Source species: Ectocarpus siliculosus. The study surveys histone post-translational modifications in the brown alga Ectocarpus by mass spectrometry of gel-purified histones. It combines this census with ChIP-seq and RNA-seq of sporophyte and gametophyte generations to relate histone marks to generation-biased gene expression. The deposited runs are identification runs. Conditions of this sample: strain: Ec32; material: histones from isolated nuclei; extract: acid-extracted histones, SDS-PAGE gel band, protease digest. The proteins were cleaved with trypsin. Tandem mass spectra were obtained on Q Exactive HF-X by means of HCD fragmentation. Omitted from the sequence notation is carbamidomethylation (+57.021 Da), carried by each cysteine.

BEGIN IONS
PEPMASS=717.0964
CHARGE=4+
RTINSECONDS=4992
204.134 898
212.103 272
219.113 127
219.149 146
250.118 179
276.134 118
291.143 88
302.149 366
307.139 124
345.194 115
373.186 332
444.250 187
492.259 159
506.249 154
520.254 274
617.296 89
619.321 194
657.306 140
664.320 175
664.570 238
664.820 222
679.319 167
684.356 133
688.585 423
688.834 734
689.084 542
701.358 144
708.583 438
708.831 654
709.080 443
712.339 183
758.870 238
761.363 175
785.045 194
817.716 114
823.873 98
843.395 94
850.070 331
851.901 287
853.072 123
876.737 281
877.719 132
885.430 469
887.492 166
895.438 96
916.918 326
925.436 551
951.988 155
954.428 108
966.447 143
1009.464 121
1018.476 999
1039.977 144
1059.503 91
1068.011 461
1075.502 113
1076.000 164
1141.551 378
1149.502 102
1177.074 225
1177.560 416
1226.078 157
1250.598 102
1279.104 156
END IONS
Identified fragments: 1018.476 y18^2 | 204.134 y2 | 688.834 y25^4 iso1 | 925.436 y17^2 | 689.084 y25^4 iso2 | 885.430 y24^3 | 1068.011 y19^2 | 688.585 y25^4 | 1141.551 y20^2 | 302.149 internal PGF | 373.186 internal PGFA | 916.918 y17-17^2 | 851.901 y16^2 | 520.254 internal PGFAF | 212.103 b2 | 664.570 y24^4 iso1 | 758.870 y14^2 | 1177.074 y21^2 | 664.820 y24^4 iso2 | 619.321 internal PGFAFV | 785.045 y21^3 | 444.250 y8^2 | 712.339 y19^3 | 761.363 y20^3 | 664.320 y24^4 | 679.319 y18^3 | 887.492 y8 | 1279.104 y23^2 | 506.249 y14^3 | 701.358 y13^2 | 219.113 internal FA | 853.072 y23^3 | 1009.464 y18-18^2 | 276.134 internal GFA | 1250.598 y22^2 | 843.395 y16-17^2 | 1059.503 y19-17^2 | 617.296 y17^3 | 291.143 b3-18
Proposed sequence: NPPGFAFVWFADDRDAGDAVREIDGK
Certainty: confident, 99%
Chemical formula: C129H185N35O40; Calculated monoisotopic mass: 2864.3518 Da; Precursor error: +1.6 ppm; Explained intensity: 69%; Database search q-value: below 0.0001; Precursor neutral mass: 2864.356 Da; Stretches of unproven order: A11-D12, R14-D18, A19-D24, G25-K26